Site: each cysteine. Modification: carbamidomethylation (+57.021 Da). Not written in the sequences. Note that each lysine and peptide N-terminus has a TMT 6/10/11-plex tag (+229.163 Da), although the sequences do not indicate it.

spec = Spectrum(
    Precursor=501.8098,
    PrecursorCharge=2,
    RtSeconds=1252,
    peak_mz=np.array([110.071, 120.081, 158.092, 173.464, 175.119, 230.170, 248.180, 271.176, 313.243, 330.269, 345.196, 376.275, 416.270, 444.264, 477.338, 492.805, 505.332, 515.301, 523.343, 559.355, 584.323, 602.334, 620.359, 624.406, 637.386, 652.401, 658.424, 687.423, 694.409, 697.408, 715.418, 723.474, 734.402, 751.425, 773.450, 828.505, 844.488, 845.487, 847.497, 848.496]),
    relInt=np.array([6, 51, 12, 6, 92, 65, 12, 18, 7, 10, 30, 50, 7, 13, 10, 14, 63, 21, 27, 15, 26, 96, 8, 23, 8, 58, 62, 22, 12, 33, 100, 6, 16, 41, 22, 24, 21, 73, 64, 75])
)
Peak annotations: b5 = 715.418; b4 = 602.334; y1 = 175.119; intact tag = 230.170; y6 = 658.424; b5-H2O = 697.408; b1 = 345.196; b4-H2O = 584.323; b6 = 828.505; a5 = 687.423; b3 = 515.301; y2-NH3 = 271.176; y5 = 559.355; prec-H2O++ = 492.805; b2 = 444.264; y1-NH3 = 158.092; a2 = 416.270
Ranked matches:
1. DVASLIR (confidence 99%)
Mods: only the fixed ones
Molecular formula: C41[13C]4H80N11[15N]O13
Matched intensity: 49%
Bond coverage: 6 of 6
Source protein: Nucleoporin NDC1 (NDC1, G0S235)
Residues: 545-551
Neutral mass: 1001.605 Da
Stretches of unproven order: none

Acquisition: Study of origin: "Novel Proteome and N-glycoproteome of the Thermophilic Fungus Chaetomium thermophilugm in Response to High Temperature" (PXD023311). The sample material stems from Thermochaetoides thermophila. The sample was digested using trypsin. For these measurements the instrument was Q Exactive Plus and fragmentation was done by HCD.